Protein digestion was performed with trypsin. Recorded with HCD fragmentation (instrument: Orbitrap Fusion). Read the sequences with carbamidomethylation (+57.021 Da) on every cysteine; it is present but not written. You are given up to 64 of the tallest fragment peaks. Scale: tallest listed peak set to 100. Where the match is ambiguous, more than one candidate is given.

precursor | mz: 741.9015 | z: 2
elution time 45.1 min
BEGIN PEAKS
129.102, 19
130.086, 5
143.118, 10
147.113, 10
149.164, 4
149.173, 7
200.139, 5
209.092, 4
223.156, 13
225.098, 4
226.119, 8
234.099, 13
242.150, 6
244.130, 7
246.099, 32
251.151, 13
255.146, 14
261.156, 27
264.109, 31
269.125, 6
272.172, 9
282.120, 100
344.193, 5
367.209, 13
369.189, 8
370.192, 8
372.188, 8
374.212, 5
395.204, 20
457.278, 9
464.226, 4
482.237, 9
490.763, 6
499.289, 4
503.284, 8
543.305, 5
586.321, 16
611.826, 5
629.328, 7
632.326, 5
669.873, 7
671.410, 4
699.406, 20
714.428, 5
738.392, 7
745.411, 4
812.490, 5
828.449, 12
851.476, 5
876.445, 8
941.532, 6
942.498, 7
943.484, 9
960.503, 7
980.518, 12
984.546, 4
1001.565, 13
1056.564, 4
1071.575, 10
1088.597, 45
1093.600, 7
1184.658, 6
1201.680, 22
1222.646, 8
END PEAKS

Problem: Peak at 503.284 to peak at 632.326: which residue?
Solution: The peaks are 129.042 apart, matching glutamate (E) with residue mass 129.043.

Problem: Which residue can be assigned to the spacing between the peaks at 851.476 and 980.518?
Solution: A residue mass of 129.043, that of glutamate (E), matches the observed gap of 129.042.

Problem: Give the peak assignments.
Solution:
| m/z | ion |
|---|---|
| 261.156 | y2+ |
| 129.102 | y1-H2O+ |
| 980.518 | b9+ |
| 147.113 | y1+ |
| 226.119 | b2-NH3+ |
| 503.284 | y4+ |
| 1222.646 | b11+ |
| 244.130 | y2-NH3+ |
| 942.498 | y8+ |
| 490.763 | b9++ |
| 632.326 | y5+ |
| 130.086 | y1-NH3+ |
| 611.826 | b11++ |
| 851.476 | b8+ |
| 1056.564 | y9+ |

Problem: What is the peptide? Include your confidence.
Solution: KNAINPNVENKNK
Posterior probability: 90%
Alternative assignments: none in contention

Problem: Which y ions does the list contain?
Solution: y1, y2, y4, y5, y8 and y9.

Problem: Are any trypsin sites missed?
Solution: Yes, 2; the enzyme did not cut after K1 and K11.

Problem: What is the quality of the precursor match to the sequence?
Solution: -4.4 ppm, based on a calculated m/z of 741.9048.

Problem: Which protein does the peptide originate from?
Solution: Phospho-sugar mutase (PSR69_03770, A0AAX3MDD5), residues 217 to 229.